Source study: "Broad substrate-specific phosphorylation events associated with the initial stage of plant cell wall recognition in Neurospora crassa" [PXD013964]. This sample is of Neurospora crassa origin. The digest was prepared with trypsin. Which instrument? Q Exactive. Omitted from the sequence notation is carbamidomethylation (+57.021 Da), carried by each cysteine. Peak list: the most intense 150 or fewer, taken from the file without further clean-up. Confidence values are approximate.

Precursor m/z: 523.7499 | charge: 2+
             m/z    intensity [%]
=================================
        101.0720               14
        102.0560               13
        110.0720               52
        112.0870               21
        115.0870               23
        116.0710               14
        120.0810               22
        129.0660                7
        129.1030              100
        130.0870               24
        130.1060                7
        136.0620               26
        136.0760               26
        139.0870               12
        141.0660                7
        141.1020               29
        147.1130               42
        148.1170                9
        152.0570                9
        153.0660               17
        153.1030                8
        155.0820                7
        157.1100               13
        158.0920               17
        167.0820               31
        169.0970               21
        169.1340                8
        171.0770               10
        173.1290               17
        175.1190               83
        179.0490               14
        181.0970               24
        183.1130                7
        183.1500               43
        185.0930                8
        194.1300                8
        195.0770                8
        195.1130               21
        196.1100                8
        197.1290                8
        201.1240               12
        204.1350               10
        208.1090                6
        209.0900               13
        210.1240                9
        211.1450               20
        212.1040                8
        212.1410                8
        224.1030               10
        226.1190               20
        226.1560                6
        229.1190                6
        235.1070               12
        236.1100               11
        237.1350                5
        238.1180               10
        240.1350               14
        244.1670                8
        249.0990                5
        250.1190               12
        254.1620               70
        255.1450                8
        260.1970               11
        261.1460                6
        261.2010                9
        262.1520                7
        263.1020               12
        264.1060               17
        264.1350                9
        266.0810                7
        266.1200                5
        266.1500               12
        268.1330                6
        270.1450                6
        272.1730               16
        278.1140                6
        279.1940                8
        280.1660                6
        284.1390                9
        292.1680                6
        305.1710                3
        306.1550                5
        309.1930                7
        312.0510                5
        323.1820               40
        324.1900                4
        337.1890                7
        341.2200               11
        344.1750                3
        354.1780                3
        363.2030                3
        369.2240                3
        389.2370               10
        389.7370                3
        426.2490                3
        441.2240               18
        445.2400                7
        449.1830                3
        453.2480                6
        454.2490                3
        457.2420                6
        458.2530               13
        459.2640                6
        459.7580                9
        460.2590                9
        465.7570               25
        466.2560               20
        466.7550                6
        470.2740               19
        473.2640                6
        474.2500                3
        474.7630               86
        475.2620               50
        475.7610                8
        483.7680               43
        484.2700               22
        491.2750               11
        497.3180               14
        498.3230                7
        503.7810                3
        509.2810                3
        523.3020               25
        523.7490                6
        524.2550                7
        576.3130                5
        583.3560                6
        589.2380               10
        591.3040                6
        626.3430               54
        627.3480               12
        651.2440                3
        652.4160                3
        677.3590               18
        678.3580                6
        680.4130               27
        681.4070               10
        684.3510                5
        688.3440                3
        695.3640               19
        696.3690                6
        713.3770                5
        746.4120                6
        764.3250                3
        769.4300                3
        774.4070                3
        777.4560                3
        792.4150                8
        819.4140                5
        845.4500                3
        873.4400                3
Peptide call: RPS[Phospho]PAPWR (good)
Elemental formula: C44H68N15O13P
Calculated mass: 1045.4859 Da
Mass error: -0.6 ppm
Share of listed intensity explained: 27%
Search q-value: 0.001
Measured neutral mass: 1045.485 Da
Explained peaks:
175.1190 → y1
458.2530 → y3
626.3430 → y5
254.1620 → b2
157.1100 → y1-H2O
158.0920 → y1-NH3
344.1750 → y2-NH3
441.2240 → y3-NH3
695.3640 → y6-H3PO4
792.4150 → y7-H3PO4
237.1350 → b2-NH3
323.1820 → b3-H3PO4
491.2750 → b5-H3PO4
774.4070 → b7-H3PO4
474.7630 → precursor-H3PO4++
523.7490 → precursor++
266.1500 → internal-PAP
112.0870 → R-NH3 immonium
475.2620 → precursor-H3PO4++ isotope
475.7610 → precursor-H3PO4++ 2nd isotope
627.3480 → y5 isotope
696.3690 → y6-H3PO4 isotope